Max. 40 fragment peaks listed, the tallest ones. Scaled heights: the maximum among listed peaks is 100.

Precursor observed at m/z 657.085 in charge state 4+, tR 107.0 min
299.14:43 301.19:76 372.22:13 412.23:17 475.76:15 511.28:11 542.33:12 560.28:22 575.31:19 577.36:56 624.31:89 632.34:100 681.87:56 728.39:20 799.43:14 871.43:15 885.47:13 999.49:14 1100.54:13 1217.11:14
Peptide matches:
1. RVLAHPEFAAGNVYTDFIPDHQK [near certain, 99%]
Theoretical neutral mass: 2624.3136 Da | Explained intensity: 64% | Cleavages seen: 11 of 22 | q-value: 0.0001 | Protein match: Methylcrotonoyl-CoA carboxylase subunit alpha, mitochondrial (mccc-1, O45430) | Taxon: Caenorhabditis elegans | Measured neutral mass: 2624.311 Da | Order taken from the database: R1-H5, P6-F8, A10-G11, F17-I18, P19-D20, H21-K23
Peak labels: 412.23 = y3; 624.31 = y5; 999.49 = y8; 1100.54 = y9; 577.36 = b5; 475.76 = b8(2+); 511.28 = b9(2+); 575.31 = b11(2+); 632.34 = b12(2+); 681.87 = b13(2+); 871.43 = b16(2+)

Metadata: The sample analysed here came from Caenorhabditis elegans. Sample details: material: whole animals, neuronal proteins labelled by TurboID; genotype: pkc-1(nj3) loss of function; pan-neuronal TurboID; time: young adult; extract: streptavidin-enriched proteins, total peptides. Digestion protease: trypsin. Instrument and fragmentation method: Q Exactive HF, HCD.